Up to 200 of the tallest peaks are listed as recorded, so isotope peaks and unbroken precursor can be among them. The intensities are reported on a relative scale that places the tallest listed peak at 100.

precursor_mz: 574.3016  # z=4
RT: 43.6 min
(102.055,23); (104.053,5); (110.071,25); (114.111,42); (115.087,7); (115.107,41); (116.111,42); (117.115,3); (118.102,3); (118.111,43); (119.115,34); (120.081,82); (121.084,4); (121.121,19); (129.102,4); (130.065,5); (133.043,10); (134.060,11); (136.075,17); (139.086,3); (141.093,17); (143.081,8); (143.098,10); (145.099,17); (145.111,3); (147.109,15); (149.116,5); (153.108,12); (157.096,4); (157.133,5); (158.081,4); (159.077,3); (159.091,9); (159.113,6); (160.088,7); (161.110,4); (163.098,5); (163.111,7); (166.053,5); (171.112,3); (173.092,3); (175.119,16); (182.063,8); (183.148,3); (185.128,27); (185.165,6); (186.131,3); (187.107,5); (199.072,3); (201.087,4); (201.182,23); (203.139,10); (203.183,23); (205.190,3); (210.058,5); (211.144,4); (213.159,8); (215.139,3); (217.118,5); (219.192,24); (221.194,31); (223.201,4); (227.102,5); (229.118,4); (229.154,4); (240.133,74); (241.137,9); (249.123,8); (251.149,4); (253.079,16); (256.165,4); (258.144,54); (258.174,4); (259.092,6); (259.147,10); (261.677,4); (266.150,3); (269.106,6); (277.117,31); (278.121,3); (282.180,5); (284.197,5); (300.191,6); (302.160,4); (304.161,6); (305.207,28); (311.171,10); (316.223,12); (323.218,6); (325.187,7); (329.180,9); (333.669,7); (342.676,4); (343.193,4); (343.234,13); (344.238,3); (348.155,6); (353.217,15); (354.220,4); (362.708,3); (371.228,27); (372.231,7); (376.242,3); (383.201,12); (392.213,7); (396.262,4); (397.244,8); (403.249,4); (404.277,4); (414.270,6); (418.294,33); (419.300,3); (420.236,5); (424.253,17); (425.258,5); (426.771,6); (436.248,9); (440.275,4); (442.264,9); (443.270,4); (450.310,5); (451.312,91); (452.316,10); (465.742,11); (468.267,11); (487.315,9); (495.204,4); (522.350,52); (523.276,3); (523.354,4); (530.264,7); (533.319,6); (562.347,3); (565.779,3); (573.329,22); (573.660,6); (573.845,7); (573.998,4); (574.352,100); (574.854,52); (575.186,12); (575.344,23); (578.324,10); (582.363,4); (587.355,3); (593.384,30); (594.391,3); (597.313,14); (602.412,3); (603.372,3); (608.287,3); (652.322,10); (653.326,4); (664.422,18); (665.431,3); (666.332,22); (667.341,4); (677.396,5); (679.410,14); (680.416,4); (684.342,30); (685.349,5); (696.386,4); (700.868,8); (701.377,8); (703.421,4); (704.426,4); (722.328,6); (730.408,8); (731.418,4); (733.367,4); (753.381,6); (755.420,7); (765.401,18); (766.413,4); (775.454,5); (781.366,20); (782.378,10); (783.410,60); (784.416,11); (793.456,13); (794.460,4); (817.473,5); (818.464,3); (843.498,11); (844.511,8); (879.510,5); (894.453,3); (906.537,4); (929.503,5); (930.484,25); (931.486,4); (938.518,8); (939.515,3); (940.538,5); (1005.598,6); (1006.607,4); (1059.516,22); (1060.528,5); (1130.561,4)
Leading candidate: (+304.21)-MSEEIPEMHLNPMK(+304.21)
Probability correct: 90%
Modified residues: an iTRAQ 8-plex tag on the N-terminus and an iTRAQ 8-plex tag on K14; Molecular formula: C85[13C]14H164N24[15N]2O29S3; Calculated monoisotopic mass: 2293.1730 Da; Cleavages seen: 11 of 13; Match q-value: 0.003; Protein: 2-hydroxyacyl-CoA lyase 2 (C7M84_002879, A0A423TPL3); Position in protein: 384-397; Taxon: Penaeus vannamei
Fragment annotation: y1 (451.312), y2 (582.363), y3 (679.410), y4 (793.456), y5 (906.537), y7^3+ (392.213), y9^2+ (700.868), b1 (436.248), b2 (523.276), b3 (652.322), b4 (781.366), b5 (894.453), imm E (102.055), imm M (104.053), imm H (110.071), tag reporter (114.111), tag reporter (115.107), tag reporter (116.111), tag reporter (117.115), tag reporter (118.102), tag reporter (118.111), tag reporter (119.115), tag reporter (121.121), y1 isotope (452.316), b3 isotope (653.326), y3 isotope (680.416), y4 isotope (794.460)

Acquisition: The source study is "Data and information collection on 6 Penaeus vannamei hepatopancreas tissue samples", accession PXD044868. The specimen is from Penaeus vannamei. Experimental condition: material: hepatopancreas; treatment: white spot syndrome virus infection; time: 12 h post infection. The peptides come from proteins digested with trypsin. MS instrument: Q Exactive HF.